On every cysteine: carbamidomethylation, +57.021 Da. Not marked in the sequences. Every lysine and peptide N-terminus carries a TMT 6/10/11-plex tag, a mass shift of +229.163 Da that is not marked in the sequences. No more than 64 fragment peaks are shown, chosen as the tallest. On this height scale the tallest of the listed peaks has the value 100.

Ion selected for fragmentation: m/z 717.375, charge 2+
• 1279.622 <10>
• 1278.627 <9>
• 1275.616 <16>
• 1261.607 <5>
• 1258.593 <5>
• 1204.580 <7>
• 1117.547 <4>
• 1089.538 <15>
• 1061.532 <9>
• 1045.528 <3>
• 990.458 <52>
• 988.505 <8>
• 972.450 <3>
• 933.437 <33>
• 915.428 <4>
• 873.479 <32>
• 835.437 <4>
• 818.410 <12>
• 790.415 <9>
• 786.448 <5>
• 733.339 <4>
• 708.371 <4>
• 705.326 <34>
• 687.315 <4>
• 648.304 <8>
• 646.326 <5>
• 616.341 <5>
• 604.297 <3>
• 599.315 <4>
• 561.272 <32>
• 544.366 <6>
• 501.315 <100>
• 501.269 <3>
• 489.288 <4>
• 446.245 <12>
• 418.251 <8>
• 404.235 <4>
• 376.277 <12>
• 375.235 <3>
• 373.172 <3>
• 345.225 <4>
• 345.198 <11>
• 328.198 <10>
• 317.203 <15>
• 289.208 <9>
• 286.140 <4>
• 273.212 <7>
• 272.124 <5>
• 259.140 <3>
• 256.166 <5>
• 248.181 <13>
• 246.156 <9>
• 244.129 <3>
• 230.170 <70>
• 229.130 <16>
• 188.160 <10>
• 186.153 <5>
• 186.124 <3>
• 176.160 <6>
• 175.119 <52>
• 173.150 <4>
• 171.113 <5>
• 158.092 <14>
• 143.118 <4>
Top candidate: SEDSGLDGVVAR
Estimated probability: 0.99
Other contenders: none found
Formula: C56[13C]4H101N16[15N]O23; Intensity explained: 76%; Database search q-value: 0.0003; Species: Rattus norvegicus; Observed mass: 1432.735 Da; Residues the ladder does not order: none
Labelled peaks: {"internal GL-CO": 143.118, "y1-NH3": 158.092, "internal GL": 171.113, "y1": 175.119, "y2-NH3": 229.130, "intact tag": 230.170, "y2": 246.156, "internal GVV": 256.166, "internal DGV": 272.124, "internal GLD": 286.140, "a1": 289.208, "b1": 317.203, "y3-NH3": 328.198, "y3": 345.225, "internal DSGL": 373.172, "a2": 418.251, "b2": 446.245, "y5": 501.315, "b3": 561.272, "y6-NH3": 599.315, "y6": 616.341, "b4": 648.304, "b5-H2O": 687.315, "b5": 705.326, "precursor-H2O++": 708.371, "y8": 786.448, "a6": 790.415, "b6": 818.410, "y9": 873.479, "b7-H2O": 915.428, "b7": 933.437, "b8-H2O": 972.450, "y10": 988.505, "b8": 990.458, "y11": 1117.547}

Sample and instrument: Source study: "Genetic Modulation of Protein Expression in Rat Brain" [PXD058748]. Species: Rattus norvegicus. Recorded for this sample: material: whole brain. Peptides were generated by digestion with trypsin. Acquisition: HCD on Orbitrap Fusion.